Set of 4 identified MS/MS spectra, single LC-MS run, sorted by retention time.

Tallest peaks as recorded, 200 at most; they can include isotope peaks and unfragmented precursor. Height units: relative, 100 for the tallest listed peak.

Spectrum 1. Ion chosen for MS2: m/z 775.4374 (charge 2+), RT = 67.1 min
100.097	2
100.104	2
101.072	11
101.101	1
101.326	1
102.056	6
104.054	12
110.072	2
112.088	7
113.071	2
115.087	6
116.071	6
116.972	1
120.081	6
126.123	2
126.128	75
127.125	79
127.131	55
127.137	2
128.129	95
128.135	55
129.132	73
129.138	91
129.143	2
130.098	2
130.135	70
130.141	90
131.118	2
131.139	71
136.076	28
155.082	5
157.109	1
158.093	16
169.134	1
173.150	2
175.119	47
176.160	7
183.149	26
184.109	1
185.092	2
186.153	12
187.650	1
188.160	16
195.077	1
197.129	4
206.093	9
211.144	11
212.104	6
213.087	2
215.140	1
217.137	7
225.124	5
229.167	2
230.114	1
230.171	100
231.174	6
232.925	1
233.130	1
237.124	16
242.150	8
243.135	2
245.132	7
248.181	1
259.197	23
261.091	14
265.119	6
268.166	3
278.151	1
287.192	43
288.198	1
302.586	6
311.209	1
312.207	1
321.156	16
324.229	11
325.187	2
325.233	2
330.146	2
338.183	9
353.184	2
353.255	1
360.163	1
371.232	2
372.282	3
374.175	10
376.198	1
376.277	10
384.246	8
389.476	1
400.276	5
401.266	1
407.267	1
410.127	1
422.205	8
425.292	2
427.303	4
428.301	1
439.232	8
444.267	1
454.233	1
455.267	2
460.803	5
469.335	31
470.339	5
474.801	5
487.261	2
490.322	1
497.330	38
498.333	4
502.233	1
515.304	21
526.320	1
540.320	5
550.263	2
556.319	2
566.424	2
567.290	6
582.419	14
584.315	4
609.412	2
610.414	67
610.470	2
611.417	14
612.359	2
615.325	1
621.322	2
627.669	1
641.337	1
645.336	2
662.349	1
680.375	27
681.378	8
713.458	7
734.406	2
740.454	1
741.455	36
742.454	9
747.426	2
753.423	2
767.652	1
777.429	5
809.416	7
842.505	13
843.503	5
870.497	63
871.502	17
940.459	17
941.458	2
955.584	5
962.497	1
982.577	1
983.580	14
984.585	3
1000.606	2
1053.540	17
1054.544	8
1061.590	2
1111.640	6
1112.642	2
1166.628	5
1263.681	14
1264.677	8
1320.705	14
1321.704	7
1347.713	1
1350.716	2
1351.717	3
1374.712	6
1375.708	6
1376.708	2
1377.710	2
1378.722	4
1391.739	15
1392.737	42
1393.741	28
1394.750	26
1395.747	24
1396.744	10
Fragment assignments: imm Q at 101.07 | imm E at 102.06 | imm M at 104.05 | imm R-NH3 at 112.09 | reporter at 126.12 | reporter at 126.13 | reporter at 127.13 | reporter at 127.13 | reporter at 127.14 | reporter at 128.13 | reporter at 128.14 | reporter at 129.13 | reporter at 129.14 | reporter at 129.14 | reporter at 130.14 | reporter at 130.14 | reporter at 131.14 | imm Y at 136.08 | y1-H2O at 157.11 | y1-NH3 at 158.09 | y1 at 175.12 | int(PI-CO) at 183.15 | int(PI) at 211.14 | int(QT-H2O) at 212.10 | int(EL-CO) at 215.14 | int(LM-CO) at 217.14 | int(EL-H2O) at 225.12 | int(QT) at 230.11 | intact tag at 230.17 | intact tag isotope at 231.17 | int(TY-CO) at 237.12 | int(LQ) at 242.15 | int(EL) at 243.14 | int(LM) at 245.13 | a1 at 259.20 | int(ME) at 261.09 | int(TY) at 265.12 | b1 at 287.19 | b1 isotope at 288.20 | y2-NH3 at 321.16 | int(PIL) at 324.23 | int(PIL) isotope at 325.23 | y2 at 338.18 | int(LME) at 374.18 | b2 at 384.25 | y3-NH3 at 422.21 | y3 at 439.23 | int(PILM) at 455.27 | a3 at 469.34 | a3 isotope at 470.34 | int(ILME) at 487.26 | b3 at 497.33 | b3 isotope at 498.33 | int(MELQ) at 502.23 | y4-NH3 at 550.26 | y4 at 567.29 | a4 at 582.42 | int(PILME) at 584.32 | b4 at 610.41 | b4 isotope at 611.42 | y5 at 680.38 | y5 isotope at 681.38 | a5 at 713.46 | b5 at 741.46 | b5 isotope at 742.45 | y6 at 809.42 | a6 at 842.51 | a6 isotope at 843.50 | b6 at 870.50 | b6 isotope at 871.50 | y7 at 940.46 | y7 isotope at 941.46 | a7 at 955.58 | b7 at 983.58 | b7 isotope at 984.59 | y8 at 1053.54 | y8 isotope at 1054.54 | b8 at 1111.64 | b8 isotope at 1112.64 | y9 at 1166.63 | y10 at 1263.68 | y10 isotope at 1264.68
Ranking:
#1 [+229.1629]-GPILMELQTYR (0.99)

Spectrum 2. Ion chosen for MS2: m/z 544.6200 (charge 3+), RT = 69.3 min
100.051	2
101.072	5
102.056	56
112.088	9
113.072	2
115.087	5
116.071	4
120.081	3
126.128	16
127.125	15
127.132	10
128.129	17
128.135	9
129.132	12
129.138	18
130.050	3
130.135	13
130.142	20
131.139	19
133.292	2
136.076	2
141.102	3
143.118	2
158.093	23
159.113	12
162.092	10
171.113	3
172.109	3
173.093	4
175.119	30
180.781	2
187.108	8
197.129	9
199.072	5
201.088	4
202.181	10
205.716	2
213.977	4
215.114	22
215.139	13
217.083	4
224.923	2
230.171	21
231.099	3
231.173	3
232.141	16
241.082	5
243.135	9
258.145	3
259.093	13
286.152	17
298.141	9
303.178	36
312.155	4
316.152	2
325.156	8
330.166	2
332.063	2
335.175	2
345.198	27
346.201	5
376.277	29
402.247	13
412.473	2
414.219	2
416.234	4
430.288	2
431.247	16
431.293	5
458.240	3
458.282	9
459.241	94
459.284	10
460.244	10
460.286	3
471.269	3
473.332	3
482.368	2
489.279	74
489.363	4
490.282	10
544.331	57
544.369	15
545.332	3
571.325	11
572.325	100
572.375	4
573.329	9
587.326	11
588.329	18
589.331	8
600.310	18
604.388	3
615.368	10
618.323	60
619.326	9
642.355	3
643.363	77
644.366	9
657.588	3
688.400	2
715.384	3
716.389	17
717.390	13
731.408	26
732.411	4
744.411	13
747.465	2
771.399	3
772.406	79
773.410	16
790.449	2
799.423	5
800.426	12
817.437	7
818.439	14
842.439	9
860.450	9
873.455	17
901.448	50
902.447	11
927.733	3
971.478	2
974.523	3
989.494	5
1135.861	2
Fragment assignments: imm E at 102.06 | imm R-NH3 at 112.09 | reporter at 126.13 | reporter at 127.13 | reporter at 127.13 | reporter at 128.13 | reporter at 128.14 | reporter at 129.13 | reporter at 129.14 | reporter at 130.14 | reporter at 130.14 | reporter at 131.14 | int(VA-CO) at 143.12 | y1-NH3 at 158.09 | int(SV-CO) at 159.11 | int(VA) at 171.11 | int(AE-CO) at 173.09 | y1 at 175.12 | int(SV) at 187.11 | int(ES-H2O) at 199.07 | int(AE) at 201.09 | y2-NH3 at 215.11 | int(EL-CO) at 215.14 | int(ES) at 217.08 | intact tag at 230.17 | int(EE-CO) at 231.10 | intact tag isotope at 231.17 | y2 at 232.14 | int(EE-H2O) at 241.08 | int(EL) at 243.14 | int(SVA) at 258.15 | int(EE) at 259.09 | y3-NH3 at 286.15 | int(ESV-H2O) at 298.14 | y3 at 303.18 | int(LES-H2O) at 312.16 | int(ESV) at 316.15 | int(LES) at 330.17 | b1 at 345.20 | b1 isotope at 346.20 | y4 at 402.25 | a2 at 431.25 | b2 at 459.24 | b2 isotope at 460.24 | y5-H2O at 471.27 | y5 at 489.28 | y5 isotope at 490.28 | b3 at 572.33 | b3 isotope at 573.33 | y6-H2O at 600.31 | a4 at 615.37 | y6 at 618.32 | y6 isotope at 619.33 | b4 at 643.36 | b4 isotope at 644.37 | y7 at 731.41 | y7 isotope at 732.41 | a5 at 744.41 | b5 at 772.41 | b5 isotope at 773.41 | y8-H2O at 842.44 | y8 at 860.45 | a6 at 873.46 | b6 at 901.45 | b6 isotope at 902.45 | y9-H2O at 971.48 | y9 at 989.49
Ranking:
#1 [+229.1629]-DNLAEELESVAGR (0.99)

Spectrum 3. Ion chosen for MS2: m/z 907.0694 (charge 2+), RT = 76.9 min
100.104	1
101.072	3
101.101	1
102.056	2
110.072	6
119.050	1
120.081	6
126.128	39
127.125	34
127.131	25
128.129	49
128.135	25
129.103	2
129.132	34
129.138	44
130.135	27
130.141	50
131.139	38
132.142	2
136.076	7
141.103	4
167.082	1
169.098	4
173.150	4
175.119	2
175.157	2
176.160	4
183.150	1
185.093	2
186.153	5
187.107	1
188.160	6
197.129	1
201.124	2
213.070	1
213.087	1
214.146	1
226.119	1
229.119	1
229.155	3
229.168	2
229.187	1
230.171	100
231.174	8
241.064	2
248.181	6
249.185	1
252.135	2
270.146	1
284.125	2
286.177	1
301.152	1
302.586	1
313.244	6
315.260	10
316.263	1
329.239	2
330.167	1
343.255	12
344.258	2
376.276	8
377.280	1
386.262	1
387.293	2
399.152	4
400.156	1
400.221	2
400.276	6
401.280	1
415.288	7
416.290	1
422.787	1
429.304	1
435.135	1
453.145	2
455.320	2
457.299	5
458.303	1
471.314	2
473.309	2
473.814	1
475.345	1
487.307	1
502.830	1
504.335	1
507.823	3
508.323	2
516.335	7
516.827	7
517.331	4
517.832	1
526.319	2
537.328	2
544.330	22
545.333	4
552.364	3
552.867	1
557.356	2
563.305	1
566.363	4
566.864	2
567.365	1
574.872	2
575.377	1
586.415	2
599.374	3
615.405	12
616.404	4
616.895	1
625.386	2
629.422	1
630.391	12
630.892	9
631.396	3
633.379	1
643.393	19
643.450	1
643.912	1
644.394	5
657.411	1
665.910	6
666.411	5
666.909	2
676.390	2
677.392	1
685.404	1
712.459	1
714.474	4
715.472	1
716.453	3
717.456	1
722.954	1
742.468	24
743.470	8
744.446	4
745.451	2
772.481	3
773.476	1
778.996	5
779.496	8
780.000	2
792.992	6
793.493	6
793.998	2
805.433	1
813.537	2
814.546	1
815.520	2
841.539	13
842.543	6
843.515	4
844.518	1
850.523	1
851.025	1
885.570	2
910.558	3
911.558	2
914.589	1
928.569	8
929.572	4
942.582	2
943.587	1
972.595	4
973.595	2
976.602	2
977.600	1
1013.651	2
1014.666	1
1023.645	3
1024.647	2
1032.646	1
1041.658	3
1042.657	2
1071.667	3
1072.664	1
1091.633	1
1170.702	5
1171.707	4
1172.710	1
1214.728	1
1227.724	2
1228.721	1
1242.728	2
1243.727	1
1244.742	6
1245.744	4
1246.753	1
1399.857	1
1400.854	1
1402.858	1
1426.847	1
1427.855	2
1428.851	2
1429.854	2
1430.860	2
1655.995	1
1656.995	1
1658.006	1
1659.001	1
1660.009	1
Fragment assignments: imm E at 102.06 | reporter at 126.13 | reporter at 127.13 | reporter at 127.13 | reporter at 128.13 | reporter at 128.14 | reporter at 129.13 | reporter at 129.14 | reporter at 130.14 | reporter at 130.14 | reporter at 131.14 | reporter isotope at 132.14 | y2 at 229.16 | intact tag at 230.17 | intact tag isotope at 231.17 | int(SVV) at 286.18 | int(GGSV) at 301.15 | a1 at 315.26 | a1 isotope at 316.26 | int(SLE) at 330.17 | b1 at 343.26 | b1 isotope at 344.26 | b2 at 400.28 | b2 isotope at 401.28 | a3 at 429.30 | b3 at 457.30 | b3 isotope at 458.30 | a4 at 516.34 | b4-H2O at 526.32 | b4 at 544.33 | b4 isotope at 545.33 | y3 at 586.42 | a5 at 615.41 | a5 isotope at 616.40 | b5-H2O at 625.39 | b5 at 643.39 | b5 isotope at 644.39 | int(LEGK[+229.1629]) at 657.41 | a6 at 714.47 | a6 isotope at 715.47 | b6 at 742.47 | b6 isotope at 743.47 | y5 at 772.48 | b12 2+ at 792.99 | b12 2+ isotope at 793.49 | b12 2+ 2nd isotope at 794.00 | a7 at 813.54 | a7 isotope at 814.55 | b7 at 841.54 | b7 isotope at 842.54 | y6 at 885.57 | b8-H2O at 910.56 | b8-H2O isotope at 911.56 | b8 at 928.57 | b8 isotope at 929.57 | y7 at 972.60 | y7 isotope at 973.60 | b9-H2O at 1023.65 | b9-H2O isotope at 1024.65 | b9 at 1041.66 | b9 isotope at 1042.66 | y8 at 1071.67 | y8 isotope at 1072.66 | b10 at 1170.70 | b10 isotope at 1171.71 | b10 2nd isotope at 1172.71 | b11 at 1227.72 | b11 isotope at 1228.72
Ranking:
#1 [+229.1629]-LGGSVVVSLEGK[+229.1629]PL (0.99)

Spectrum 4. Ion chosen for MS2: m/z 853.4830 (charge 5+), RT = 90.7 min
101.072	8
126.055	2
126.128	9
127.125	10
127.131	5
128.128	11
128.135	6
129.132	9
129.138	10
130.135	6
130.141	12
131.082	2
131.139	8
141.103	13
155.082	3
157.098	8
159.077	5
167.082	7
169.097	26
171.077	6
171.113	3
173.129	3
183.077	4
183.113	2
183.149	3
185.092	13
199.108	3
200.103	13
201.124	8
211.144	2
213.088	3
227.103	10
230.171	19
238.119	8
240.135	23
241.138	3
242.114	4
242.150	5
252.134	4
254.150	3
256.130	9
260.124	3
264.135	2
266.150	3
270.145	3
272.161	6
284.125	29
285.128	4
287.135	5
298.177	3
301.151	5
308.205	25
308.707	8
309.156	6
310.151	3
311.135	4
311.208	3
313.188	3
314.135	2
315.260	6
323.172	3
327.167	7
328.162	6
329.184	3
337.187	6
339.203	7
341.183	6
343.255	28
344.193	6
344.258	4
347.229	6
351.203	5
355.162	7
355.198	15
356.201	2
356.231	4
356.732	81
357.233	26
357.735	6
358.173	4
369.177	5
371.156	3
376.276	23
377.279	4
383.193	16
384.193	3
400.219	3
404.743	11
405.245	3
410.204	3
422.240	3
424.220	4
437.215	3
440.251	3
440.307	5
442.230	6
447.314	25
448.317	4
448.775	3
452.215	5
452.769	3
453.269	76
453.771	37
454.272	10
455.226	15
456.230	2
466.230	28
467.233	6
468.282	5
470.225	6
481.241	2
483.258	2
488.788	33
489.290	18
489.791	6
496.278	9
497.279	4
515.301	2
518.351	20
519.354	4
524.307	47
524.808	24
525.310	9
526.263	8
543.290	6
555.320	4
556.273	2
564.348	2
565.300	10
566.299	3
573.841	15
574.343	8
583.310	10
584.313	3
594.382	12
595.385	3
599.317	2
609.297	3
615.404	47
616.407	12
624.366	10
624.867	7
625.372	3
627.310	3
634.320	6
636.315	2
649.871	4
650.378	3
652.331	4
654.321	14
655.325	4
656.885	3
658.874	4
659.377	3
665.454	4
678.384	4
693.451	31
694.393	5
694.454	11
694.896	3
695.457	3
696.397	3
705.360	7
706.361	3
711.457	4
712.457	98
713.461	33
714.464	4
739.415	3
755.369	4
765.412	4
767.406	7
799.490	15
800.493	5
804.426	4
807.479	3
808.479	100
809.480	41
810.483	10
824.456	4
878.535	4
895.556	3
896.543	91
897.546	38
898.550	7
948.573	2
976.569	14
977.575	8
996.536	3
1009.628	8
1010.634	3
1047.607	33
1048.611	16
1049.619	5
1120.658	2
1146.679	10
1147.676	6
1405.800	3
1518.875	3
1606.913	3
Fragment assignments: imm Q at 101.07 | reporter at 126.13 | reporter at 127.13 | reporter at 127.13 | reporter at 128.13 | reporter at 128.14 | reporter at 129.13 | reporter at 129.14 | reporter at 130.14 | reporter at 130.14 | int(SA-CO) at 131.08 | reporter at 131.14 | int(PA-CO) at 141.10 | int(PG) at 155.08 | int(GV) at 157.10 | int(SA) at 159.08 | int(SP-H2O) at 167.08 | int(PA) at 169.10 | int(AV) at 171.11 | int(VT-CO) at 173.13 | int(VT-H2O) at 183.11 | int(LP-CO) at 183.15 | int(SP) at 185.09 | int(TP) at 199.11 | int(QA) at 200.10 | int(VT) at 201.12 | int(LP) at 211.14 | int(DP) at 213.09 | int(PE) at 227.10 | intact tag at 230.17 | int(PAS-H2O) at 238.12 | int(PAA) at 240.14 | int(PAA) isotope at 241.14 | int(TSA-H2O) at 242.11 | int(IQ) at 242.15 | int(PPG) at 252.13 | int(PGV) at 254.15 | int(PAS) at 256.13 | int(TSA) at 260.12 | int(PPA) at 266.15 | int(ATP) at 270.15 | int(AVT) at 272.16 | int(DPA) at 284.13 | int(DPA) isotope at 285.13 | int(SAQ) at 287.14 | int(LSP) at 298.18 | int(QAT) at 301.15 | y4 2+ at 308.21 | y4 2+ isotope at 308.71 | int(IQA) at 313.19 | int(SPE) at 314.14 | a1 at 315.26 | int(PASA) at 327.17 | int(QAQ) at 328.16 | int(SIQ) at 329.18 | int(PPAA) at 337.19 | int(QLP) at 339.20 | int(ATPA) at 341.18 | b1 at 343.26 | b1 isotope at 344.26 | int(PPGV) at 351.20 | int(DPAA) at 355.16 | y5 2+ at 356.73 | y5 2+ isotope at 357.23 | y5 2+ 2nd isotope at 357.74 | int(ASAQ) at 358.17 | int(PGVD) at 369.18 | int(SPEG) at 371.16 | y1 at 376.28 | y1 isotope at 377.28 | int(VDPA) at 383.19 | int(VDPA) isotope at 384.19 | int(SIQA) at 400.22 | int(PAAVT) at 440.25 | b2 at 440.31 | y2 at 447.31 | y2 isotope at 448.32 | y7 2+ at 448.78 | int(PASAQ) at 455.23 | int(PASAQ) isotope at 456.23 | int(PPGVD) at 466.23 | int(PPGVD) isotope at 467.23 | int(PEGVL) at 496.28 | int(PEGVL) isotope at 497.28 | y3 at 518.35 | y3 isotope at 519.35 | int(PASAQA) at 526.26 | int(PEGVLS) at 583.31 | int(PEGVLS) isotope at 584.31 | b4 at 594.38 | b4 isotope at 595.39 | y4 at 615.40 | y4 isotope at 616.41 | a5 at 665.45 | b5 at 693.45 | b5 isotope at 694.45 | b5 2nd isotope at 695.46 | y5 at 712.46 | y5 isotope at 713.46 | y5 2nd isotope at 714.46 | y13-NH3 2+ at 739.42 | y6 at 799.49 | y6 isotope at 800.49 | b6 at 808.48 | b6 isotope at 809.48 | b6 2nd isotope at 810.48 | y7-H2O at 878.54 | y7 at 896.54 | y7 isotope at 897.55 | y7 2nd isotope at 898.55 | a8 at 948.57 | b8 at 976.57 | b8 isotope at 977.58 | y8 at 1009.63 | y8 isotope at 1010.63 | b9 at 1047.61 | b9 isotope at 1048.61 | b9 2nd isotope at 1049.62 | y9-NH3 at 1120.66 | b10 at 1146.68 | b10 isotope at 1147.68 | b13 at 1405.80 | b14 at 1518.88
Ranking:
#1 [+229.1629]-LPPGVDPAAVTSALSPEGVLSIQATPASAQAQLPSPPAAK[+229.1629] (0.90)

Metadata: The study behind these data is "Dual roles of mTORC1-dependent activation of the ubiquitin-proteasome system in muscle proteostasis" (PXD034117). Organism(s): Mus musculus. The sample: material: skeletal muscle. Proteins were cut into peptides with trypsin. Source instrument: Q Exactive HF.